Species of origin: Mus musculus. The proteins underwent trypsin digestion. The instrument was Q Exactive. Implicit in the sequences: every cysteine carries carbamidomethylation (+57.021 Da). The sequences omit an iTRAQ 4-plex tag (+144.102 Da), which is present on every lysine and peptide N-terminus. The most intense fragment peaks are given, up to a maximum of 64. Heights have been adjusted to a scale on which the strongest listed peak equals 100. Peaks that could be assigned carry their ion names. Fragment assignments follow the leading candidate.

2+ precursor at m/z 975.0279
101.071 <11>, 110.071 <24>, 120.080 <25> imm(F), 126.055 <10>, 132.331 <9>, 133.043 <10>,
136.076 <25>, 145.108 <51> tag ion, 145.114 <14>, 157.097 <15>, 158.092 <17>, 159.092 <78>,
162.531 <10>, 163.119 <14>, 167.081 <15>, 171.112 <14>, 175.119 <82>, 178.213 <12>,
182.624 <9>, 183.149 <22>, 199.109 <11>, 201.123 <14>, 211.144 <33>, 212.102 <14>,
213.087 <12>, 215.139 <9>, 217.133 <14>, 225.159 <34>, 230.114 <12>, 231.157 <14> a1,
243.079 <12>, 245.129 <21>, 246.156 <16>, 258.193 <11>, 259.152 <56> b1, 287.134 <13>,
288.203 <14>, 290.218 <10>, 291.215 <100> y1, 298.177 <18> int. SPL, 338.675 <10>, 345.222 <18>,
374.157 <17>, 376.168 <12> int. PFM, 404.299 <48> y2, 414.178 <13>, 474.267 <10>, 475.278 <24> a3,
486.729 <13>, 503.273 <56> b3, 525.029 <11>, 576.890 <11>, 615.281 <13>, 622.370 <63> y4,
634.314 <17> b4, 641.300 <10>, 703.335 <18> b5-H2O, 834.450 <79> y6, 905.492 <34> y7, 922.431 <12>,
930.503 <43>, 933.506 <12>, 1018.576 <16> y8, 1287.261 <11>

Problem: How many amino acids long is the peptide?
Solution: Number of residues: 15.

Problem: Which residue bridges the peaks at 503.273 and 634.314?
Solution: Spacing 131.041 -> methionine (M), residue mass 131.040.

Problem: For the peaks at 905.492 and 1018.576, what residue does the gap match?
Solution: A residue mass of 113.084, that of leucine or isoleucine (L/I), matches the observed gap of 113.084.

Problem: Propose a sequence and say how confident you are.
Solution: NPFMSPLLAPDSMLK - confident